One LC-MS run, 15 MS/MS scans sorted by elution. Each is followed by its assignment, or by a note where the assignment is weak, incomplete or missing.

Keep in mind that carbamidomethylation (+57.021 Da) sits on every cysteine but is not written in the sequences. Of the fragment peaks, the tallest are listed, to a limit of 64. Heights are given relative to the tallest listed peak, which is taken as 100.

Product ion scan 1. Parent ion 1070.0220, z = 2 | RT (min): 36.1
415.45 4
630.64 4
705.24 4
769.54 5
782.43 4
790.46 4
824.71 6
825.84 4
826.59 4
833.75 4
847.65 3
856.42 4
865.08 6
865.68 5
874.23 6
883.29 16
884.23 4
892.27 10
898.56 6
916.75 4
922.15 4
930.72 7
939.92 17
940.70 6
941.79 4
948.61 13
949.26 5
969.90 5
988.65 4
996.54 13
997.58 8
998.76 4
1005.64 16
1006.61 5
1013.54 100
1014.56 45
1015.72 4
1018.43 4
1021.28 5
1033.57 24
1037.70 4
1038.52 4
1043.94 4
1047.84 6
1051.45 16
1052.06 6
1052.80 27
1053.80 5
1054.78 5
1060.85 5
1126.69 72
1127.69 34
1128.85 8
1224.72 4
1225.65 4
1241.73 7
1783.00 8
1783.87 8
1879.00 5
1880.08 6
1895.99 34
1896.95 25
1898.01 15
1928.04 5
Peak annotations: y12 (1126.69) | y13 (1241.73) | b7 (769.54) | b9 (1013.54) | b18 (1783.00) | b18++ (892.27) | b19 (1895.99) | b19++ (948.61) | y11-NH3 (1052.80) | b9-NH3 (996.54) | b19-NH3 (1879.00) | b9-NH3 13C (997.58) | b9 13C (1014.56) | y11-NH3 13C (1053.80) | y12 13C (1127.69) | b18 13C (1783.87) | b19-NH3 13C (1880.08) | b19 13C (1896.95)
Best candidate: NSGRPQEEDGPGPSTSSVIPK - 99%

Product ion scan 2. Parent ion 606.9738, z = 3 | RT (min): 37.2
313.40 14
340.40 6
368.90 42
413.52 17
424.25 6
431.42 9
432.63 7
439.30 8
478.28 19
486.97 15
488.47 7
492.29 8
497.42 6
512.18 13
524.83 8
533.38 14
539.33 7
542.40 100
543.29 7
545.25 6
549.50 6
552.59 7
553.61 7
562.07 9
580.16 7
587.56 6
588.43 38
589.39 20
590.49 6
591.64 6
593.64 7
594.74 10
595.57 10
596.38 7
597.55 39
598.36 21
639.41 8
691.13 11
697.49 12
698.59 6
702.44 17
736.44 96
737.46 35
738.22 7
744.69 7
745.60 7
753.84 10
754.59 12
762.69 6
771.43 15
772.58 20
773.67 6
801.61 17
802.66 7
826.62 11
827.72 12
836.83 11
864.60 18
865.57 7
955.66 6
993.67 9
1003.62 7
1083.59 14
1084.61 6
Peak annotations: y3 (439.30) | y4 (552.59) | y5 (639.41) | y6 (736.44) | y6++ (368.90) | y7 (864.60) | y8 (993.67) | y8++ (497.42) | y9++ (562.07) | y10++ (597.55) | y13++ (753.84) | b3 (313.40) | b5 (539.33) | b7 (697.49) | b8 (826.62) | b9 (955.66) | b9++ (478.28) | b10 (1083.59) | b10++ (542.40) | b13++ (691.13) | b14++ (772.58) | y10-H2O++ (588.43) | y14-H2O++ (801.61) | b10-H2O++ (533.38) | b7 13C (698.59) | y6 13C (737.46) | y7 13C (865.57) | b10 13C (1084.61)
Best candidate: KALPESAEEQPSLYEK - 99%

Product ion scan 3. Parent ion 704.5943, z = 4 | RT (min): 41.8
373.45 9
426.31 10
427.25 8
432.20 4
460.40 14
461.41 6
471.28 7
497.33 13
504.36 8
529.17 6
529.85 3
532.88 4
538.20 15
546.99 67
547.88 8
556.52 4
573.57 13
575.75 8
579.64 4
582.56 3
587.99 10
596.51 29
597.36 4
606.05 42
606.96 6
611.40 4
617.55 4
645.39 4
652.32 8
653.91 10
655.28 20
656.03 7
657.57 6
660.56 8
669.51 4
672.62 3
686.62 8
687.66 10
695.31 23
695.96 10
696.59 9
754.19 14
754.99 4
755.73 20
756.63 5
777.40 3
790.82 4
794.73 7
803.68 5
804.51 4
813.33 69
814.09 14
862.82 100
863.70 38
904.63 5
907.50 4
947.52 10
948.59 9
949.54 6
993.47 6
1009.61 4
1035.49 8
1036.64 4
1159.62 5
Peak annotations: y11++ (606.05) | y12++ (655.28) | y14++ (755.73) | y15++ (813.33) | y16++ (862.82) | b6 (611.40) | b10 (993.47) | b11++ (546.99) | b12++ (596.51) | b13++ (653.91) | b15++ (754.19) | b10++ or y4-NH3 (497.33)
Best candidate: AAHDESPGNNVVDISVPPTTDGQRPNK - 90%

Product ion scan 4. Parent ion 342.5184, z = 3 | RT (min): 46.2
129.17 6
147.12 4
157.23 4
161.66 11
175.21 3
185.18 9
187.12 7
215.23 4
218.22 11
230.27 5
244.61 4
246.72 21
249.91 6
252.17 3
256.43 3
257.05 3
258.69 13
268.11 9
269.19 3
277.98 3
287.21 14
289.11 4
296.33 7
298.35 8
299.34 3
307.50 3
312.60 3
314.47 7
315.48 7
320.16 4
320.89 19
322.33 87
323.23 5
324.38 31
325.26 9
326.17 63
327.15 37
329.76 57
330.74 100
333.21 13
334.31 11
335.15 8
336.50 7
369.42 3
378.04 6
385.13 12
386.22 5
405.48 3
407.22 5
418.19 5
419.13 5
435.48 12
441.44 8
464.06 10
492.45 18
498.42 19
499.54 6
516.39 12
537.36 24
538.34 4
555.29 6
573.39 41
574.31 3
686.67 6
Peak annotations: y1 (175.21) | y2 (322.33) | y2++ (161.66) | y3 (435.48) | y3++ (218.22) | y4 (492.45) | y4++ (246.72) | y6++ (385.13) | b4++ (268.11) | b4-H2O (516.39) | b5-H2O (573.39) | b5-H2O++ (287.21) | a2 (230.27) | b5-H2O 13C (574.31)
Best candidate: EKFEGLFR - 98%

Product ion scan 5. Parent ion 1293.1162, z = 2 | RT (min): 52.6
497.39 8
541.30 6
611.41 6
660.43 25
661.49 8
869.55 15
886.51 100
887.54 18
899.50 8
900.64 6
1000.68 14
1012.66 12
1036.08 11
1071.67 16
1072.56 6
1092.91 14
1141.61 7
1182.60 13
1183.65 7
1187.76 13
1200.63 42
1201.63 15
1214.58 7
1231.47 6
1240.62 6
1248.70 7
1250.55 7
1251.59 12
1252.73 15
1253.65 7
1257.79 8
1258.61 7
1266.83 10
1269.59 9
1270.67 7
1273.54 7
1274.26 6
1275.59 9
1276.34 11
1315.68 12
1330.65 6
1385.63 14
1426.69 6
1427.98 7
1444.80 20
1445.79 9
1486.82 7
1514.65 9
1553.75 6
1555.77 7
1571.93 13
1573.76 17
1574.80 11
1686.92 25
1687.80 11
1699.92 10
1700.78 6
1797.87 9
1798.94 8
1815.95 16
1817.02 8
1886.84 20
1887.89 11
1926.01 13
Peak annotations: y7 (660.43) | y9 (886.51) | y11 (1071.67) | y12 (1200.63) | y13 (1315.68) | y14 (1444.80) | y15 (1573.76) | y16 (1686.92) | y17 (1815.95) | y18 (1886.84) | y19++ (1000.68) | y20++ (1036.08) | y21++ (1092.91) | y24++ (1257.79) | b9 (899.50) | b10 (1012.66) | b11 (1141.61) | b12 (1270.67) | b13 (1385.63) | b14 (1514.65) | b15 (1571.93) | b16 (1699.92) | b18 (1926.01) | y9-NH3 (869.55) | y12-H2O (1182.60) | y14-H2O (1426.69) | y15-H2O (1555.77) | y17-H2O (1797.87) | y24-H2O++ (1248.70) | b5-H2O (497.39) | b12-H2O (1252.73) | b15-H2O (1553.75) | a14 (1486.82) | y7 13C (661.49) | y9 13C (887.54) | b9 13C (900.64) | y11 13C (1072.56) | y12 13C (1201.63) | y14 13C (1445.79) | y15 13C (1574.80) | y16 13C (1687.80) | b16 13C (1700.78) | y17 13C (1817.02) | y18 13C (1887.89)
Best candidate: ASNELALAELEEDEGKPEGPANSSK - 99%

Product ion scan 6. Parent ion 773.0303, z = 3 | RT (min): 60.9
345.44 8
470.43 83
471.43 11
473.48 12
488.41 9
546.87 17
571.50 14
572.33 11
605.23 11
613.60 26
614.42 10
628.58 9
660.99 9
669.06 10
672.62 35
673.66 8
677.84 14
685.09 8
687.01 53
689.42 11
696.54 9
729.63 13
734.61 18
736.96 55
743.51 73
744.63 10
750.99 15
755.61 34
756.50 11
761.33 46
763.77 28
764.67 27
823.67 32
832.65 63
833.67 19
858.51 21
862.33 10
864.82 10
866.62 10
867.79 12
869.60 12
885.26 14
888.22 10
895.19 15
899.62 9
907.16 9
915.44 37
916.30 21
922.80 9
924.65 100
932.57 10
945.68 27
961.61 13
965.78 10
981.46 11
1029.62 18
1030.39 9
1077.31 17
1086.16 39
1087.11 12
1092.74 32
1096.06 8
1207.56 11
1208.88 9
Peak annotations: y4 (470.43) | y5 (571.50) | y6 (672.62) | y7 (832.65) | y8 (945.68) | y8++ (473.48) | y9 (1092.74) | y9++ (546.87) | y11++ (660.99) | b10++ (613.60) | b11++ (687.01) | b12++ (743.51) | b13++ (823.67) | b15++ (924.65) | b17++ (1029.62) | b18++ (1086.16) | b10-H2O (1207.56) | b11-H2O++ (677.84) | b12-H2O++ (734.61) | b15-H2O++ (915.44) | y4 13C (471.43) | y6 13C (673.66) | y7 13C (833.67)
Best candidate: EM(ox)NDM(ox)KDTEVFICTTPLLK - 99%

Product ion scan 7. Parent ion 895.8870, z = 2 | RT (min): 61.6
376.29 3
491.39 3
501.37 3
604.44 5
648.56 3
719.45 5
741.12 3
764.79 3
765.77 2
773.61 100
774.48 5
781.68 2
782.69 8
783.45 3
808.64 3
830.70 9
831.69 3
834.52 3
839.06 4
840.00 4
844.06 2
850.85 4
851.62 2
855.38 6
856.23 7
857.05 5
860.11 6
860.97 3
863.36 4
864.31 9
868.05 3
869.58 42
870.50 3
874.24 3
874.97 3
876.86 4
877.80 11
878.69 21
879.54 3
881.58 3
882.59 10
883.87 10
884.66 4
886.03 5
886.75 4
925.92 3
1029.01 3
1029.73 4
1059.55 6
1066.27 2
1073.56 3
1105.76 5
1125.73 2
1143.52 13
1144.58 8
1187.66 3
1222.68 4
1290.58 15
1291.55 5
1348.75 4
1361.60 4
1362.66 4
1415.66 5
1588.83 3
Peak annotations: y4 (376.29) | y5 (491.39) | y6 (604.44) | y7 (719.45) | y8 (882.59) | y10 (1143.52) | y13++ (782.69) | b5 (648.56) | b9 (1187.66) | b11 (1415.66) | y13-H2O++ (773.61) | y14-H2O++ (830.70) | y10 13C (1144.58)
Best candidate: LNWAYNM(ox)YDLDGDGK - 99%

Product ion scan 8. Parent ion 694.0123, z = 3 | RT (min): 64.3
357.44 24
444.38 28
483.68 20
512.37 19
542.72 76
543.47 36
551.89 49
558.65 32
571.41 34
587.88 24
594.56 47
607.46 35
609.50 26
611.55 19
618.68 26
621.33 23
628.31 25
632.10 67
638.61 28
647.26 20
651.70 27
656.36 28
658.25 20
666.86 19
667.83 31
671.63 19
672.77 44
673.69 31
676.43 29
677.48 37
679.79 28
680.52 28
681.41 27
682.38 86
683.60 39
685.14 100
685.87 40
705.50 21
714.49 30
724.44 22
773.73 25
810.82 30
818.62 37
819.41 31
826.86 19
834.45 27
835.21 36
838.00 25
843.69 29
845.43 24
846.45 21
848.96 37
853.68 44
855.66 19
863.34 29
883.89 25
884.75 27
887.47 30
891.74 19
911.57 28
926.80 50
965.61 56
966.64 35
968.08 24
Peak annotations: y3 (357.44) | y4 (444.38) | y6 (705.50) | y8 (965.61) | b10++ (558.65) | b11++ (632.10) | b15-H2O++ (853.68) | y7 or y14++ (818.62) | y8 13C (966.64)
Best candidate: QMANLQNTDVFICTSPIK - 90%

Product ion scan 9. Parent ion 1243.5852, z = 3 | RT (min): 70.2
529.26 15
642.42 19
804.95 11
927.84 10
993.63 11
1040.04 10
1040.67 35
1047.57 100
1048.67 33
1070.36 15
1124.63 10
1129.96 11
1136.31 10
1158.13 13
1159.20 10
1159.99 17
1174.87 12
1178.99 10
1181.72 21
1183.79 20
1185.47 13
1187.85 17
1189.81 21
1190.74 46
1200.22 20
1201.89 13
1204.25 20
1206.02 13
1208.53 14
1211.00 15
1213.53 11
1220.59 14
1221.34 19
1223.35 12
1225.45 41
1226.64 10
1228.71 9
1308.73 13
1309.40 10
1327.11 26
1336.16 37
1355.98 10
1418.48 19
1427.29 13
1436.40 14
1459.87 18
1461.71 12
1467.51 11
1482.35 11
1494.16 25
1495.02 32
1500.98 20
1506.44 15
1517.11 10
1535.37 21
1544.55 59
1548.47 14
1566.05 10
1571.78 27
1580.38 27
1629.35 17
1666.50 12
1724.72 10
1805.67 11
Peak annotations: y9 (1047.57) | y14++ (804.95) | y22++ (1221.34) | y24++ (1336.16) | y26++ (1436.40) | y27++ (1500.98) | y28++ (1544.55) | y30++ (1629.35) | b6 (529.26) | b7 (642.42) | b11-H2O (1040.67) | b16-H2O (1571.78) | y9 13C (1048.67)
Best candidate: (ac)-AETGAGISETVTETTVTETTVTETTEPENQSLTMK - 90%

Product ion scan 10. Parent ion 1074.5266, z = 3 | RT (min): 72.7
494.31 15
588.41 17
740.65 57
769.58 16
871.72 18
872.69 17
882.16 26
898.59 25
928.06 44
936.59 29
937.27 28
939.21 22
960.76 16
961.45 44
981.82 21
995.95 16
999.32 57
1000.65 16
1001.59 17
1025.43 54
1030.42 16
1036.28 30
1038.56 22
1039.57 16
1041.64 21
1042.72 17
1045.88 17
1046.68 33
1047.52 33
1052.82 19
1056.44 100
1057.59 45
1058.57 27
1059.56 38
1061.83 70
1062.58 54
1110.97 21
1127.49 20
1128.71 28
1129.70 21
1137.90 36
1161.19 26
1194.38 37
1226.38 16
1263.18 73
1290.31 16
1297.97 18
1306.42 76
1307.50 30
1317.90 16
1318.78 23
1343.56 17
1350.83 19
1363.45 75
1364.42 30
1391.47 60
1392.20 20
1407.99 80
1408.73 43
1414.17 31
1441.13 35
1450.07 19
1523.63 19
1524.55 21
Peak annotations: y4 (588.41) | y7 (1000.65) | y15++ (936.59) | y19++ (1137.90) | y20++ (1194.38) | y22++ (1306.42) | y24++ (1391.47) | y24+++ (928.06) | y25++ (1441.13) | y27+++ (1036.28) | b13 (1350.83) | b24++ (1317.90) | b27++ (1524.55) | b10-H2O (1059.56) | b20-H2O++ (1038.56) | y8 or y19-H2O++ (1128.71)
Best candidate: DILVGLSHLESADAGEEDLEQQFHYHLR - 90%

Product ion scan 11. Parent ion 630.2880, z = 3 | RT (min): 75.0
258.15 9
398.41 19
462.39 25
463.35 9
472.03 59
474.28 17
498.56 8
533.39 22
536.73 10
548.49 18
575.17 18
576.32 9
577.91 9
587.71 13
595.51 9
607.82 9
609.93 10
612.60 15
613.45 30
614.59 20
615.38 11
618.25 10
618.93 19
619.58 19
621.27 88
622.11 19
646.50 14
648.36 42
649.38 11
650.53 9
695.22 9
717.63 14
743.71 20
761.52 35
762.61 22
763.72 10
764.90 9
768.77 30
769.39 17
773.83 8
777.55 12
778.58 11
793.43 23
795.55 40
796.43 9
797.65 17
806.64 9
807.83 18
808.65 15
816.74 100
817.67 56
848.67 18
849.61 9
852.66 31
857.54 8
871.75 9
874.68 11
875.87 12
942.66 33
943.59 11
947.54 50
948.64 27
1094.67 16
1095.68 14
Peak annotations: y4 (533.39) | y5 (648.36) | y6 (795.55) | y7 (942.66) | y7++ (472.03) | y13++ (816.74) | b7 (717.63) | b8 (848.67) | b9 (947.54) | b10 (1094.67) | b11++ (621.27) | y5 13C (649.38) | y6 13C (796.43) | b8 13C (849.61) | y7 13C (943.59) | b9 13C (948.64) | b10 13C (1095.68)
Best candidate: TGVPFSQMVFFDDENR - 99%

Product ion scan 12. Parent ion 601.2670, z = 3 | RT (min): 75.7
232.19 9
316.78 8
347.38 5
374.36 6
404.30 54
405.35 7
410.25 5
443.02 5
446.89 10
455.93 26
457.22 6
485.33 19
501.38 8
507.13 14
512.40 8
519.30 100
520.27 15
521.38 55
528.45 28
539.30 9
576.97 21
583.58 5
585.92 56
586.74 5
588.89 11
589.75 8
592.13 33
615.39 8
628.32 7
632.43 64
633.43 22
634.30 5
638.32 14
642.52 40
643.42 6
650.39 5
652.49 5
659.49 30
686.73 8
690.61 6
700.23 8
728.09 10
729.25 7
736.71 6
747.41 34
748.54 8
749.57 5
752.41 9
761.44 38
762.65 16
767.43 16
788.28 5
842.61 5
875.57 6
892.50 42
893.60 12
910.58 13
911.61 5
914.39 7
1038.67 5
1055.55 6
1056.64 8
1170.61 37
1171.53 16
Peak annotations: y2 (232.19) | y3 (347.38) | y4 (404.30) | y5 (519.30) | y7 (747.41) | y7++ (374.36) | y8 (910.58) | y8++ (455.93) | y9++ (521.38) | y11++ (659.49) | b4 (485.33) | b6 (761.44) | b7 (892.50) | b8 (1055.55) | b8++ (528.45) | b10++ (642.52) | y5-H2O (501.38) | y9-H2O++ (512.40) | y11-H2O++ (650.39) | y6++ or b5++ (316.78) | b7++ or y8-H2O++ (446.89) | b9-H2O++ or y10-H2O++ (576.97) | y10++ or b9++ (585.92) | y6 or b5 (632.43) | y10 or b9 (1170.61) | y4 13C (405.35) | y5 13C (520.27) | y7 13C (748.54) | b7 13C (893.60) | y8 13C (911.61)
Best candidate: LNWAFEMYDLDGDGR - 99%

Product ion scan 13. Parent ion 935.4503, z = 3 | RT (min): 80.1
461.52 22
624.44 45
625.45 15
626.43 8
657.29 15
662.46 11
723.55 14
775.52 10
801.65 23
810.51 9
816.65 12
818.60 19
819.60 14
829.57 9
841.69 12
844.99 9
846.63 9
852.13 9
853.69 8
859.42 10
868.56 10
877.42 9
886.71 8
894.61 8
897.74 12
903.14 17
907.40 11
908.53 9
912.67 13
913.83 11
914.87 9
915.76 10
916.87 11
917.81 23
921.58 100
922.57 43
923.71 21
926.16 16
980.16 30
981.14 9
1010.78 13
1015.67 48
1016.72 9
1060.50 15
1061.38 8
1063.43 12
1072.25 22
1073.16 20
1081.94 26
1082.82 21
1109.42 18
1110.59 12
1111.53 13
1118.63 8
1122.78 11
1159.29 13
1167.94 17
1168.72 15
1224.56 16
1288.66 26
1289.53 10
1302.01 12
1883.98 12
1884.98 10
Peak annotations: y5 (624.44) | y6 (723.55) | y8 (921.58) | y8++ (461.52) | y17++ (980.16) | y18++ (1015.67) | y19++ (1072.25) | y23++ (1302.01) | b6 (662.46) | b7 (775.52) | b8 (846.63) | b11 (1118.63) | b17 (1883.98) | y5 13C (625.45) | y8 13C (922.57) | b17 13C (1884.98)
Best candidate: TTFVNVIASGQFNEDM(ox)IPTVGFNMR - 90%

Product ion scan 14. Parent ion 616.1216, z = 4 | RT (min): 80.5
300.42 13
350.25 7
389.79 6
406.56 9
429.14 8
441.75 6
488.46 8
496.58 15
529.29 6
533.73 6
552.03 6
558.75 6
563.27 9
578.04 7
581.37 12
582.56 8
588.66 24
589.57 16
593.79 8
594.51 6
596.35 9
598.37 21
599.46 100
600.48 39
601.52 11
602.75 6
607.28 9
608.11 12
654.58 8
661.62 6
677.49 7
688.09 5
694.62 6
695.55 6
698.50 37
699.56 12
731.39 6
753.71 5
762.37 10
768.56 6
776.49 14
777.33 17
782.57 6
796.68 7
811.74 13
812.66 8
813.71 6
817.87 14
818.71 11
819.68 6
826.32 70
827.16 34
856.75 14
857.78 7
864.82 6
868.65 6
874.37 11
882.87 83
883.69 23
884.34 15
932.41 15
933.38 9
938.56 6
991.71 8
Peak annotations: y5 (599.46) | y5++ (300.42) | y6 (698.50) | y7 (811.74) | y7++ (406.56) | b7 (782.57) | b15++ (776.49) | b16++ (826.32) | b17++ (882.87) | b18++ (932.41) | y5-H2O (581.37) | y5 13C (600.48) | y6 13C (699.56) | y7 13C (812.66)
Best candidate: IKPTTLQVENISIGGVLVPLELK - 90%

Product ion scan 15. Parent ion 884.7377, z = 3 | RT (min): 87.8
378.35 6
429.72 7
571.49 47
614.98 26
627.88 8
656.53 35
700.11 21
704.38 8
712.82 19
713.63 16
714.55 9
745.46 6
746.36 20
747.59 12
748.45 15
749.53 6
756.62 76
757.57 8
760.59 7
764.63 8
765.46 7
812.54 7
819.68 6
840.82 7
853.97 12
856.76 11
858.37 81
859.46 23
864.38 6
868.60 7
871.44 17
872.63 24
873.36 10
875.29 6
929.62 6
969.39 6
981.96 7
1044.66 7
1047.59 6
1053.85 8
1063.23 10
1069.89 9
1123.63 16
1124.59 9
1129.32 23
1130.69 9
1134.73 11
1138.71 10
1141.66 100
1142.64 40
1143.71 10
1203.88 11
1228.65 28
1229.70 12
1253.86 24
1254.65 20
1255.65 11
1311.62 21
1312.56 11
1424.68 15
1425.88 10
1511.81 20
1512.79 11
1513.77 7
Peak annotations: y8 (858.37) | y8++ (429.72) | y9 (929.62) | y10 (1044.66) | y11 (1141.66) | y11++ (571.49) | y12 (1228.65) | y12++ (614.98) | y14++ (700.11) | y22++ (1203.88) | b3 (378.35) | b6 (748.45) | b9 (1123.63) | b10++ (627.88) | b11 (1311.62) | b11++ (656.53) | b12 (1424.68) | b12++ (712.82) | b13 (1511.81) | b13++ (756.62) | b23++ (1253.86) | y21-H2O++ (1129.32) | b6 13C (749.53) | y8 13C (859.46) | y11 13C (1142.64) | y12 13C (1229.70) | b11 13C (1312.56) | b12 13C (1425.88) | b13 13C (1512.79)
Best candidate: M(ox)VMPSWFDLMGLSPDAPEDEAGIK - 50%; else MVM(ox)PSWFDLMGLSPDAPEDEAGIK - 35%

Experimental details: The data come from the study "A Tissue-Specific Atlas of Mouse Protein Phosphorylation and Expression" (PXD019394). The sample material stems from Mus musculus. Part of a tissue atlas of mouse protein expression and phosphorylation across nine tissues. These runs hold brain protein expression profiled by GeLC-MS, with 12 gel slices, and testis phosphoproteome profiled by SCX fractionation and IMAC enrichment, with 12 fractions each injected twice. Experimental condition: run type: fraction series; material: brain; extract: whole proteome, in-gel tryptic digest; fraction: 11. Digest: trypsin. Data were collected with CID fragmentation on LTQ Orbitrap. Fragment m/z values are accurate only to about 0.5.